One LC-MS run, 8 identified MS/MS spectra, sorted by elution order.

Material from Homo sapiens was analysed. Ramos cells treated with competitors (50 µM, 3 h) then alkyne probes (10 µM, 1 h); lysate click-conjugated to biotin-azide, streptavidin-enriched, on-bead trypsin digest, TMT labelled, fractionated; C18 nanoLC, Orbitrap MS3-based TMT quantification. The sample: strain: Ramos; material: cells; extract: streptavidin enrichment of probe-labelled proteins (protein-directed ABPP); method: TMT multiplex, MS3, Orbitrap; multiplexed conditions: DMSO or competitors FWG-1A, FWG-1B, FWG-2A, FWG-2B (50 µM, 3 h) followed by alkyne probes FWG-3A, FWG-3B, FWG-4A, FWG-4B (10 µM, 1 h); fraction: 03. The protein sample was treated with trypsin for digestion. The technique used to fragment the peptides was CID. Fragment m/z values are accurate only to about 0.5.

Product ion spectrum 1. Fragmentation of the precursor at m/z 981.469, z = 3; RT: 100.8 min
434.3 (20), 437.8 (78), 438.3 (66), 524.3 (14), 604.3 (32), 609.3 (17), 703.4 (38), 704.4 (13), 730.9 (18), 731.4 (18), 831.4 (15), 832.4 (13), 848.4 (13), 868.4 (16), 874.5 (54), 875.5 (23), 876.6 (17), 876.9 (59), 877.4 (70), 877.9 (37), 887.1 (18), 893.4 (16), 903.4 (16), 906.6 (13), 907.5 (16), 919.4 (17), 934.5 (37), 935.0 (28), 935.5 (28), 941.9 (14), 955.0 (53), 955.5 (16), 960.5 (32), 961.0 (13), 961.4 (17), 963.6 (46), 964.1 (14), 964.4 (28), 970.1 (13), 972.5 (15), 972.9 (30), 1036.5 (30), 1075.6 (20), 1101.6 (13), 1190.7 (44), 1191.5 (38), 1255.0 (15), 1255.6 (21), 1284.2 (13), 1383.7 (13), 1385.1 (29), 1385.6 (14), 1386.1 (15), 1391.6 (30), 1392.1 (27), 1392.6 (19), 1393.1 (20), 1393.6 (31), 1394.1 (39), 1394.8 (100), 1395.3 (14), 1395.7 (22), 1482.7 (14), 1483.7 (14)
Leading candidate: [+304.2071]-EGIVQEDDYENEVEDFGELRPR
ID confidence: 0.99
Backbone bonds with an ion: 11 of 21; Protein: TPR and ankyrin repeat-containing protein 1 (TRANK1, O15050); Measured neutral mass: 2941.385 Da
Ion assignments:
434.3 20 b(1)
437.8 78 y(7)^2
438.3 66 none
524.3 14 y(4)-NH3
604.3 32 b(3)
609.3 17 y(10)^2
703.4 38 b(4)
704.4 13 b(4) isotope
730.9 18 y(12)^2
731.4 18 none
831.4 15 b(5)
832.4 13 none
848.4 13 none
868.4 16 none
874.5 54 y(7)
875.5 23 y(7) isotope
876.6 17 none
876.9 59 none
877.4 70 y(14)^2
877.9 37 none
887.1 18 none
893.4 16 none
903.4 16 none
906.6 13 none
907.5 16 none
919.4 17 none
934.5 37 y(15)^2
935.0 28 none
935.5 28 none
941.9 14 none
955.0 53 none
955.5 16 none
960.5 32 b(6)
961.0 13 none
961.4 17 none
963.6 46 none
964.1 14 none
964.4 28 none
970.1 13 none
972.5 15 y(8)-NH3
972.9 30 none
1036.5 30 none
1075.6 20 b(7)
1101.6 13 none
1190.7 44 b(8)
1191.5 38 b(8) isotope
1255.0 15 y(21)^2
1255.6 21 none
1284.2 13 none
1383.7 13 none
1385.1 29 b(21)^2
1385.6 14 none
1386.1 15 none
1391.6 30 none
1392.1 27 none
1392.6 19 none
1393.1 20 none
1393.6 31 none
1394.1 39 none
1394.8 100 none
1395.3 14 none
1395.7 22 none
1482.7 14 b(10)
1483.7 14 b(10) isotope

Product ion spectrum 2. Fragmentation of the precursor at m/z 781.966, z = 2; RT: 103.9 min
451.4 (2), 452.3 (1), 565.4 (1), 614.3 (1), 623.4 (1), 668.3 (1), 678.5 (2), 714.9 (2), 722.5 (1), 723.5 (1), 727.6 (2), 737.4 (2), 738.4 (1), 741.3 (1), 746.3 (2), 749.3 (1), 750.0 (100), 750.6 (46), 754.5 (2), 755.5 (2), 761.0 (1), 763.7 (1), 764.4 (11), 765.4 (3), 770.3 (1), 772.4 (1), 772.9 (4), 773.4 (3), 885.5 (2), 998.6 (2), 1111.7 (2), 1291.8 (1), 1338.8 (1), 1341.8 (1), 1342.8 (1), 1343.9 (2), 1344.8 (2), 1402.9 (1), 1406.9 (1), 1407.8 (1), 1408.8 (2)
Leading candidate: [+304.2071]-M[+15.9949]ILLTLTGQPR
ID confidence: 0.90
Backbone bonds with an ion: 1 of 10; Protein: NADH-ubiquinone oxidoreductase chain 5 (MT-ND5, P03915); Measured neutral mass: 1561.917 Da
Ion assignments:
451.4 2 none
452.3 1 none
565.4 1 none
614.3 1 none
623.4 1 none
668.3 1 none
678.5 2 none
714.9 2 none
722.5 1 none
723.5 1 none
727.6 2 none
737.4 2 none
738.4 1 none
741.3 1 none
746.3 2 none
749.3 1 none
750.0 100 none
750.6 46 none
754.5 2 y(7)-H2O
755.5 2 none
761.0 1 none
763.7 1 none
764.4 11 none
765.4 3 none
770.3 1 none
772.4 1 none
772.9 4 p-H2O^2
773.4 3 none
885.5 2 none
998.6 2 y(9)
1111.7 2 none
1291.8 1 none
1338.8 1 none
1341.8 1 none
1342.8 1 none
1343.9 2 none
1344.8 2 none
1402.9 1 none
1406.9 1 none
1407.8 1 none
1408.8 2 none

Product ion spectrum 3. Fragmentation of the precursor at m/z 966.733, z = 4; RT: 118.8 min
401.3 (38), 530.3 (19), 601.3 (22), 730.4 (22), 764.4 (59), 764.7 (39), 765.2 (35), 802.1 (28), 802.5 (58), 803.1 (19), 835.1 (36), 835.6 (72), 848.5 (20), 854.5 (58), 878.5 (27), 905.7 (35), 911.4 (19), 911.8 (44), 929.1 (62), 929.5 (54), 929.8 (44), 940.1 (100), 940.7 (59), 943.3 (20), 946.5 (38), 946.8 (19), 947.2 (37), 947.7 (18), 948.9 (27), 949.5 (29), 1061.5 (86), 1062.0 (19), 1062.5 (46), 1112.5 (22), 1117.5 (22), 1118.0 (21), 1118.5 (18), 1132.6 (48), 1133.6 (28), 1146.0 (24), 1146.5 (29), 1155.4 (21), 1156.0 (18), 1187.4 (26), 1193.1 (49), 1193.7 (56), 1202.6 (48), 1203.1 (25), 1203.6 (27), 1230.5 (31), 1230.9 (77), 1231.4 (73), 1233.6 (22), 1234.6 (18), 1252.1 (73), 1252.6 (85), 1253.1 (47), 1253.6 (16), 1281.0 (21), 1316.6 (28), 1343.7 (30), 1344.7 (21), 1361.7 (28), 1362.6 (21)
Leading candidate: [+304.2071]-EK[+304.2071]NTSSETTM[+15.9949]EEELGLVGATADDTEAELIR
ID confidence: 0.90
Backbone bonds with an ion: 13 of 29; Protein: Condensin complex subunit 1 (NCAPD2, Q15021); Measured neutral mass: 3862.903 Da
Ion assignments:
401.3 38 y(3)
530.3 19 y(4)
601.3 22 y(5)
730.4 22 y(6)
764.4 59 none
764.7 39 none
765.2 35 none
802.1 28 none
802.5 58 none
803.1 19 none
835.1 36 none
835.6 72 none
848.5 20 b(2)-H2O
854.5 58 none
878.5 27 none
905.7 35 none
911.4 19 none
911.8 44 none
929.1 62 none
929.5 54 none
929.8 44 none
940.1 100 none
940.7 59 none
943.3 20 none
946.5 38 y(8)
946.8 19 none
947.2 37 none
947.7 18 none
948.9 27 none
949.5 29 none
1061.5 86 y(9)
1062.0 19 none
1062.5 46 none
1112.5 22 none
1117.5 22 b(14)^2
1118.0 21 none
1118.5 18 none
1132.6 48 y(10)
1133.6 28 y(10) isotope
1146.0 24 none
1146.5 29 b(15)^2
1155.4 21 none
1156.0 18 none
1187.4 26 none
1193.1 49 none
1193.7 56 none
1202.6 48 b(16)^2
1203.1 25 none
1203.6 27 none
1230.5 31 none
1230.9 77 none
1231.4 73 none
1233.6 22 y(11)
1234.6 18 y(11) isotope
1252.1 73 none
1252.6 85 b(17)^2
1253.1 47 none
1253.6 16 none
1281.0 21 b(18)^2
1316.6 28 b(19)^2
1343.7 30 none
1344.7 21 none
1361.7 28 y(13)
1362.6 21 y(13) isotope

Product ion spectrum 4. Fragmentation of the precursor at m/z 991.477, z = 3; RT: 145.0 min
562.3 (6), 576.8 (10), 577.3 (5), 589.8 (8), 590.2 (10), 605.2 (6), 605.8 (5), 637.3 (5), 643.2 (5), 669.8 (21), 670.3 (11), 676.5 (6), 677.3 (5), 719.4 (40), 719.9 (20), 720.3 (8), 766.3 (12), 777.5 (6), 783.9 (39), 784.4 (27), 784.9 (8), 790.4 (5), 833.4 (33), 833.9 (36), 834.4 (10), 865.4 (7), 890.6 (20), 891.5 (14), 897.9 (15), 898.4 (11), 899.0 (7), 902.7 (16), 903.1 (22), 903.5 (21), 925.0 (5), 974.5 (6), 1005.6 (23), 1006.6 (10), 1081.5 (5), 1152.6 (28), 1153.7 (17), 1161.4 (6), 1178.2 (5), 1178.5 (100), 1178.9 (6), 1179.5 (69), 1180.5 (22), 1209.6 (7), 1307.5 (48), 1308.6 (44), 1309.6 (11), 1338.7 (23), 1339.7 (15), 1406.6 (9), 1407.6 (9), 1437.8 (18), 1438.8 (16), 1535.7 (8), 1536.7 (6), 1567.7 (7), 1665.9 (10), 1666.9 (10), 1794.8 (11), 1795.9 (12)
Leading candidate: [+304.2071]-LEETLDFGEVEVEPSEVEDFEAR
ID confidence: 0.99
Backbone bonds with an ion: 15 of 22; Protein: E3 ubiquitin-protein ligase AMFR (AMFR, Q9UKV5); Measured neutral mass: 2971.409 Da
Ion assignments:
562.3 6 none
576.8 10 b(7)^2
577.3 5 none
589.8 8 none
590.2 10 y(10)^2
605.2 6 none
605.8 5 none
637.3 5 y(5)
643.2 5 none
669.8 21 b(9)^2
670.3 11 none
676.5 6 b(3)
677.3 5 none
719.4 40 b(10)^2
719.9 20 none
720.3 8 none
766.3 12 y(6)
777.5 6 b(4)
783.9 39 b(11)^2
784.4 27 none
784.9 8 none
790.4 5 none
833.4 33 b(12)^2
833.9 36 none
834.4 10 none
865.4 7 y(7)
890.6 20 b(5)
891.5 14 b(5) isotope
897.9 15 b(13)^2
898.4 11 none
899.0 7 none
902.7 16 none
903.1 22 none
903.5 21 none
925.0 5 none
974.5 6 none
1005.6 23 b(6)
1006.6 10 b(6) isotope
1081.5 5 y(9)
1152.6 28 b(7)
1153.7 17 b(7) isotope
1161.4 6 y(10)-NH3
1178.2 5 none
1178.5 100 y(10)
1178.9 6 none
1179.5 69 none
1180.5 22 none
1209.6 7 b(8)
1307.5 48 y(11)
1308.6 44 y(11) isotope
1309.6 11 none
1338.7 23 b(9)
1339.7 15 b(9) isotope
1406.6 9 y(12)
1407.6 9 y(12) isotope
1437.8 18 b(10)
1438.8 16 b(10) isotope
1535.7 8 y(13)
1536.7 6 y(13) isotope
1567.7 7 none
1665.9 10 b(12)
1666.9 10 b(12) isotope
1794.8 11 b(13)
1795.9 12 b(13) isotope

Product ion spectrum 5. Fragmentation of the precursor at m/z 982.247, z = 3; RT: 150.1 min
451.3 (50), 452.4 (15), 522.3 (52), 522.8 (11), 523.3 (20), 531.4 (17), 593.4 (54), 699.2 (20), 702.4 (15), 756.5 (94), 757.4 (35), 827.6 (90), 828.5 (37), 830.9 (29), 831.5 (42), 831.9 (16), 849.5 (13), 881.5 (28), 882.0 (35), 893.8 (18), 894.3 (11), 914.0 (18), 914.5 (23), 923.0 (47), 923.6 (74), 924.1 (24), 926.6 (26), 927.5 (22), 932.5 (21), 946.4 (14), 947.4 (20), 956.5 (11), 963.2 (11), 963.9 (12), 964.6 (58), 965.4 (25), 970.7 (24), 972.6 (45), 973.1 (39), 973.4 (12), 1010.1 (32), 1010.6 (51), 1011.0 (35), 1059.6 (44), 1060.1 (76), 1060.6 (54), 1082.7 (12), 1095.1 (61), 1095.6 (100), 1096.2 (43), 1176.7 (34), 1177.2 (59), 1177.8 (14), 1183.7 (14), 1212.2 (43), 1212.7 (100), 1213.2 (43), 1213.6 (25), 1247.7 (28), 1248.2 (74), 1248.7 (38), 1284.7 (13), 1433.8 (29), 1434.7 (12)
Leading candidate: [+304.2071]-K[+304.2071]GFSYLVTGVTTVGVAYAAK[+304.2071]
ID confidence: 0.99
Backbone bonds with an ion: 10 of 19; Measured neutral mass: 2943.719 Da
Ion assignments:
451.3 50 y(1)
452.4 15 y(1) isotope
522.3 52 y(2)
522.8 11 none
523.3 20 none
531.4 17 none
593.4 54 y(3)
699.2 20 none
702.4 15 b(7)^2
756.5 94 y(4)
757.4 35 y(4) isotope
827.6 90 y(5)
828.5 37 y(5) isotope
830.9 29 none
831.5 42 b(10)^2
831.9 16 none
849.5 13 none
881.5 28 none
882.0 35 b(11)^2
893.8 18 none
894.3 11 none
914.0 18 none
914.5 23 none
923.0 47 none
923.6 74 none
924.1 24 none
926.6 26 y(6)
927.5 22 none
932.5 21 b(12)^2
946.4 14 none
947.4 20 none
956.5 11 none
963.2 11 none
963.9 12 none
964.6 58 none
965.4 25 none
970.7 24 none
972.6 45 none
973.1 39 none
973.4 12 none
1010.1 32 b(14)^2
1010.6 51 none
1011.0 35 none
1059.6 44 none
1060.1 76 b(15)^2
1060.6 54 none
1082.7 12 y(8)
1095.1 61 b(16)^2
1095.6 100 none
1096.2 43 none
1176.7 34 b(17)^2
1177.2 59 none
1177.8 14 none
1183.7 14 y(9)
1212.2 43 none
1212.7 100 b(18)^2
1213.2 43 none
1213.6 25 none
1247.7 28 none
1248.2 74 b(19)^2
1248.7 38 none
1284.7 13 y(10)
1433.8 29 none
1434.7 12 none

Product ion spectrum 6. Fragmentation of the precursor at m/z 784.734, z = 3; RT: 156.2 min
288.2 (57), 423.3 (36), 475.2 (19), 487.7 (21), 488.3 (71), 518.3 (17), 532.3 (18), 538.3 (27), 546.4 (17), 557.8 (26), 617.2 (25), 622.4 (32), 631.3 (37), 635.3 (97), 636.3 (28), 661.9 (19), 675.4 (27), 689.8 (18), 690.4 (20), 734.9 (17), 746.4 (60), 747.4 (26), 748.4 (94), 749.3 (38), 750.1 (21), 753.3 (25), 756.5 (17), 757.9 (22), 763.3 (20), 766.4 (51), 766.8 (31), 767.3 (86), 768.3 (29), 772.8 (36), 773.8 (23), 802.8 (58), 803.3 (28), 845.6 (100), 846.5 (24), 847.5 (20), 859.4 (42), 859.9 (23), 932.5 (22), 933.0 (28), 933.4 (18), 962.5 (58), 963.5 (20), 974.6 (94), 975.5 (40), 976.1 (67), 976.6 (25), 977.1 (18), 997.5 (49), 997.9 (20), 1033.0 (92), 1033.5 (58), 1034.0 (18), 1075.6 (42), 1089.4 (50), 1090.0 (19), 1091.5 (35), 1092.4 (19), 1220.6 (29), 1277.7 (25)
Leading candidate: [+304.2071]-AVAEAVETGEEDVIM[+15.9949]EALR
ID confidence: 0.99
Backbone bonds with an ion: 17 of 18; Protein: Chaperone Ric-8A (RIC8A, Q9NPQ8); Measured neutral mass: 2351.180 Da
Ion assignments:
288.2 57 y(2)
423.3 36 none
475.2 19 b(2)
487.7 21 none
488.3 71 y(4)
518.3 17 a(3)
532.3 18 none
538.3 27 none
546.4 17 b(3)
557.8 26 b(9)-H2O^2
617.2 25 y(5)-H2O
622.4 32 b(10)-H2O^2
631.3 37 b(10)^2
635.3 97 y(5)
636.3 28 y(5) isotope
661.9 19 none
675.4 27 b(4)
689.8 18 y(12)^2
690.4 20 none
734.9 17 none
746.4 60 b(5)
747.4 26 b(5) isotope
748.4 94 y(6)
749.3 38 y(6) isotope
750.1 21 none
753.3 25 b(12)^2
756.5 17 none
757.9 22 none
763.3 20 none
766.4 51 none
766.8 31 none
767.3 86 none
768.3 29 none
772.8 36 none
773.8 23 none
802.8 58 b(13)^2
803.3 28 none
845.6 100 b(6)
846.5 24 b(6) isotope
847.5 20 none
859.4 42 b(14)^2
859.9 23 none
932.5 22 none
933.0 28 b(15)^2
933.4 18 none
962.5 58 y(8)
963.5 20 y(8) isotope
974.6 94 b(7)
975.5 40 b(7) isotope
976.1 67 none
976.6 25 none
977.1 18 none
997.5 49 b(16)^2
997.9 20 none
1033.0 92 b(17)^2
1033.5 58 none
1034.0 18 none
1075.6 42 b(8)
1089.4 50 b(18)^2
1090.0 19 none
1091.5 35 y(9)
1092.4 19 y(9) isotope
1220.6 29 y(10)
1277.7 25 y(11)

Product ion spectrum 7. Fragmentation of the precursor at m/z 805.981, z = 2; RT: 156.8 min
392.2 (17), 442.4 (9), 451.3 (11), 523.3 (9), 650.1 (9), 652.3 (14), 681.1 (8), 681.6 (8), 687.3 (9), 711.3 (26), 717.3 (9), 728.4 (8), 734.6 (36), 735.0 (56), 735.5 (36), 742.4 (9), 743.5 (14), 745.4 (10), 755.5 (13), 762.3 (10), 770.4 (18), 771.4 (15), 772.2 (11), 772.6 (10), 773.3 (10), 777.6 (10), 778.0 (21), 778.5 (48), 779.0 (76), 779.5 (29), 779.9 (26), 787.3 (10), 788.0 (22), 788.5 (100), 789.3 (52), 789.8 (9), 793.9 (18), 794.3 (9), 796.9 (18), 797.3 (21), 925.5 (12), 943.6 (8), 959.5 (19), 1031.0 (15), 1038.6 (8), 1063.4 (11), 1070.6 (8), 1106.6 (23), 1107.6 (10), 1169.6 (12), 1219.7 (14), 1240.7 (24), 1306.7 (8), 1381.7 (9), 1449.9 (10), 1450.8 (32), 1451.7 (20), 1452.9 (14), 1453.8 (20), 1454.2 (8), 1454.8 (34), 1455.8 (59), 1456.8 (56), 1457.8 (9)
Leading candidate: [+304.2071]-SLFFGSILAPVR
ID confidence: 0.90
Backbone bonds with an ion: 7 of 11; Protein: Cell cycle checkpoint control protein RAD9A (RAD9A, Q99638); Measured neutral mass: 1609.947 Da
Ion assignments:
392.2 17 b(1)
442.4 9 y(4)
451.3 11 none
523.3 9 none
650.1 9 none
652.3 14 b(3)
681.1 8 none
681.6 8 none
687.3 9 none
711.3 26 none
717.3 9 none
728.4 8 none
734.6 36 none
735.0 56 none
735.5 36 none
742.4 9 none
743.5 14 none
745.4 10 none
755.5 13 y(7)
762.3 10 none
770.4 18 none
771.4 15 none
772.2 11 none
772.6 10 none
773.3 10 none
777.6 10 none
778.0 21 none
778.5 48 none
779.0 76 none
779.5 29 none
779.9 26 none
787.3 10 none
788.0 22 none
788.5 100 none
789.3 52 none
789.8 9 none
793.9 18 none
794.3 9 none
796.9 18 p-H2O^2
797.3 21 none
925.5 12 b(6)-H2O
943.6 8 b(6)
959.5 19 y(9)
1031.0 15 none
1038.6 8 b(7)-H2O
1063.4 11 none
1070.6 8 none
1106.6 23 y(10)
1107.6 10 y(10) isotope
1169.6 12 b(8)
1219.7 14 y(11)
1240.7 24 b(9)
1306.7 8 none
1381.7 9 none
1449.9 10 none
1450.8 32 none
1451.7 20 none
1452.9 14 none
1453.8 20 none
1454.2 8 none
1454.8 34 none
1455.8 59 none
1456.8 56 none
1457.8 9 none

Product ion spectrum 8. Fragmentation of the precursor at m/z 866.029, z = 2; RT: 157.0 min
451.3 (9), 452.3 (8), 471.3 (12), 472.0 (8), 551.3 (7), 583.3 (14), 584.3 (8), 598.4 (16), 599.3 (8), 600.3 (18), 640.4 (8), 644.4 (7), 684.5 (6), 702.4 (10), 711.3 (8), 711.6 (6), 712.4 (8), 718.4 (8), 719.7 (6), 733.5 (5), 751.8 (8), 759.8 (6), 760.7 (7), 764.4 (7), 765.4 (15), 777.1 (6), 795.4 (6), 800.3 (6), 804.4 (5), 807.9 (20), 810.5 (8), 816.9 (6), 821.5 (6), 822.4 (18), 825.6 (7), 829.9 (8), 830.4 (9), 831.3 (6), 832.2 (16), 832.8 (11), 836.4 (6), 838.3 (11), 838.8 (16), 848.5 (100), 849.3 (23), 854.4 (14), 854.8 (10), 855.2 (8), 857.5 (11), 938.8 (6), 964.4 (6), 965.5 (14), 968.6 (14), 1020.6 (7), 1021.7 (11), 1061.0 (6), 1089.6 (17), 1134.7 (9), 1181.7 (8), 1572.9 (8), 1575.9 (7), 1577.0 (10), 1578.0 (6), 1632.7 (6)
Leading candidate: [+304.2071]-FVC[+57.0215]PVILFK[+304.2071]
ID confidence: 0.90
Backbone bonds with an ion: 6 of 8; Protein: Phosphatidylinositol-3,5-bisphosphate 3-phosphatase MTMR14 (MTMR14, Q8NCE2); Measured neutral mass: 1730.043 Da
Ion assignments:
451.3 9 y(1)
452.3 8 none
471.3 12 none
472.0 8 none
551.3 7 b(2)
583.3 14 none
584.3 8 none
598.4 16 y(2)
599.3 8 y(2) isotope
600.3 18 none
640.4 8 y(8)^2
644.4 7 none
684.5 6 none
702.4 10 none
711.3 8 b(3)
711.6 6 y(3)
712.4 8 none
718.4 8 none
719.7 6 none
733.5 5 none
751.8 8 none
759.8 6 none
760.7 7 none
764.4 7 none
765.4 15 none
777.1 6 none
795.4 6 none
800.3 6 none
804.4 5 none
807.9 20 none
810.5 8 none
816.9 6 none
821.5 6 none
822.4 18 none
825.6 7 none
829.9 8 none
830.4 9 none
831.3 6 none
832.2 16 none
832.8 11 none
836.4 6 none
838.3 11 none
838.8 16 none
848.5 100 none
849.3 23 none
854.4 14 none
854.8 10 none
855.2 8 none
857.5 11 none
938.8 6 none
964.4 6 none
965.5 14 none
968.6 14 none
1020.6 7 none
1021.7 11 none
1061.0 6 none
1089.6 17 none
1134.7 9 none
1181.7 8 none
1572.9 8 none
1575.9 7 none
1577.0 10 none
1578.0 6 none
1632.7 6 none